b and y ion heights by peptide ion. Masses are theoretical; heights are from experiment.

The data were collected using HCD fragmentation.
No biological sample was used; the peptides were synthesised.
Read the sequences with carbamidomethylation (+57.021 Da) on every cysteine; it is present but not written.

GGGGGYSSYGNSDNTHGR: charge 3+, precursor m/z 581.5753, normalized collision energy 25
957.413, 10 = y9 / 900.392, 4 = y8 / 814.838, 15 = y16(2+) / 786.327, 17 = y15(2+) / 757.816, 26 = y14(2+)
729.306, 31 = y13(2+) / 647.774, 100 = y12(2+) / 604.258, 40 = y11(2+) / 584.290, 7 = y5 / 560.742, 23 = y10(2+)
479.210, 22 = y9(2+) / 449.178, 7 = b6 / 286.115, 10 = b5 / 232.140, 15 = y2 / 229.093, 9 = b4
175.119, 3 = y1 / 172.072, 6 = b3 / 115.050, 7 = b2

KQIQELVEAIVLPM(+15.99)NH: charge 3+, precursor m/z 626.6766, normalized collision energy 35
1251.731, 2 = b11 / 1152.662, 10 = b10 / 1039.578, 36 = b9 / 968.541, 18 = b8 / 910.482, 3 = y8
839.499, 20 = b7 / 740.430, 24 = b6 / 726.360, 18 = y6 / 627.292, 24 = y5 / 626.342, 2 = y11(2+)
576.835, 2 = b10(2+) / 520.293, 13 = b9(2+) / 514.208, 100 = y4 / 498.303, 4 = b4 / 484.774, 17 = b8(2+)
420.253, 10 = b7(2+) / 417.155, 5 = y3 / 370.719, 8 = b6(2+) / 370.245, 4 = b3 / 314.150, 3 = y5(2+)
270.120, 13 = y2 / 257.608, 6 = y4(2+) / 257.161, 1 = b2 / 156.077, 14 = y1

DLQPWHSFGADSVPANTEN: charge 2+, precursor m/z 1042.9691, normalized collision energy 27
1608.744, 4 = b15 / 1440.654, 66 = b13 / 1341.586, 11 = b12 / 1254.554, 8 = b11 / 1139.527, 7 = b10
1011.468, 8 = b8 / 912.421, 5 = b17(2+) / 864.400, 4 = b7 / 777.368, 5 = b6 / 645.284, 100 = y6
477.194, 7 = y4 / 363.151, 3 = y3 / 357.177, 3 = b3 / 262.103, 5 = y2 / 229.118, 4 = b2
133.061, 3 = y1

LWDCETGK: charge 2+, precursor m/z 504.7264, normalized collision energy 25
895.361, 35 = y7 / 709.282, 100 = y6 / 704.271, 1 = b5 / 594.255, 9 = y5 / 448.184, 11 = y7(2+)
434.225, 2 = y4 / 415.198, 4 = b3 / 305.182, 3 = y3 / 300.171, 29 = b2 / 204.134, 2 = y2
147.113, 4 = y1

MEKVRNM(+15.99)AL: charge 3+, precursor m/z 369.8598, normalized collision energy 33
905.433, 4 = b7 / 758.398, 22 = b6 / 719.387, 14 = y6 / 620.318, 7 = y5 / 488.739, 5 = b8(2+)
488.254, 6 = b4 / 453.220, 33 = b7(2+) / 424.245, 3 = y7(2+) / 379.703, 98 = b6(2+) / 322.681, 14 = b5(2+)
261.090, 45 = b2 / 203.139, 15 = y2 / 132.102, 100 = y1

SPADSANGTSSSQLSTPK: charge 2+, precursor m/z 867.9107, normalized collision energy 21
1550.729, 7 = y16 / 1491.656, 31 = b16 / 1479.692, 32 = y15 / 1390.608, 20 = b15 / 1364.665, 46 = y14
1303.576, 18 = b14 / 1277.633, 41 = y13 / 1206.596, 100 = y12 / 1190.492, 6 = b13 / 1092.553, 75 = y11
1035.532, 27 = y10 / 975.401, 6 = b11 / 934.484, 62 = y9 / 888.369, 12 = b10 / 847.452, 25 = y8
824.395, 30 = y17(2+) / 801.337, 20 = b9 / 775.868, 18 = y16(2+) / 760.420, 20 = y7 / 740.350, 8 = y15(2+)
700.290, 12 = b8 / 673.388, 6 = y6 / 643.268, 42 = b7 / 545.329, 20 = y5 / 529.225, 38 = b6
458.188, 27 = b5 / 432.245, 38 = y4 / 371.156, 48 = b4 / 345.213, 35 = y3 / 256.129, 20 = b3
244.166, 84 = y2 / 185.092, 10 = b2

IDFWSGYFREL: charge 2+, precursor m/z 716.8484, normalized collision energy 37
1319.605, 14 = y10 / 1301.595, 1 = b10 / 1204.579, 16 = y9 / 1172.552, 1 = b9 / 1057.510, 35 = y8
871.431, 100 = y7 / 784.399, 41 = y6 / 727.377, 8 = y5 / 649.298, 2 = b5 / 564.314, 13 = y4
562.266, 3 = b4 / 417.246, 7 = y3 / 376.187, 8 = b3 / 261.145, 1 = y2 / 229.118, 38 = b2
132.102, 1 = y1

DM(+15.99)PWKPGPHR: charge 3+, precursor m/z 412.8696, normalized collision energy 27
877.479, 5 = y7 / 691.400, 26 = y6 / 563.305, 100 = y5 / 561.287, 1 = y9(2+) / 487.770, 90 = y8(2+)
466.252, 8 = y4 / 439.243, 8 = y7(2+) / 409.231, 5 = y3 / 346.204, 12 = y6(2+) / 312.178, 1 = y2
282.156, 10 = y5(2+) / 263.070, 17 = b2 / 205.119, 2 = y3(2+) / 175.119, 7 = y1

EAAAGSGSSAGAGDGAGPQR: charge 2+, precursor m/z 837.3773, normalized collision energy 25
1499.636, 3 = b19 / 1473.668, 2 = y18 / 1402.631, 10 = y17 / 1331.594, 54 = y16 / 1274.572, 33 = y15
1217.503, 9 = b16 / 1187.540, 51 = y14 / 1130.518, 23 = y13 / 1089.444, 8 = b14 / 1043.486, 48 = y12
974.417, 2 = b13 / 956.454, 51 = y11 / 917.396, 15 = b12 / 885.417, 100 = y10 / 846.359, 8 = b11
789.337, 18 = b10 / 772.856, 3 = y19(2+) / 757.359, 66 = y8 / 737.337, 59 = y18(2+) / 718.300, 10 = b9
701.819, 64 = y17(2+) / 666.300, 38 = y16(2+) / 637.790, 8 = y15(2+) / 631.268, 14 = b8 / 585.310, 40 = y6
544.236, 11 = b7 / 528.289, 8 = y5 / 487.215, 17 = b6 / 457.252, 50 = y4 / 400.230, 14 = y3
400.183, 11 = b5 / 343.161, 21 = b4 / 272.124, 27 = b3 / 201.087, 9 = b2 / 175.119, 13 = y1

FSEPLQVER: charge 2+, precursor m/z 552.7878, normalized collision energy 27
957.500, 11 = y8 / 930.457, 1 = b8 / 870.468, 16 = y7 / 801.414, 1 = b7 / 741.425, 100 = y6
702.346, 1 = b6 / 644.373, 7 = y5 / 574.287, 1 = b5 / 531.289, 13 = y4 / 479.254, 1 = y8(2+)
461.203, 1 = b4 / 435.738, 5 = y7(2+) / 403.230, 13 = y3 / 371.216, 52 = y6(2+) / 364.150, 6 = b3
322.690, 3 = y5(2+) / 304.162, 9 = y2 / 266.148, 1 = y4(2+) / 235.108, 17 = b2 / 175.119, 4 = y1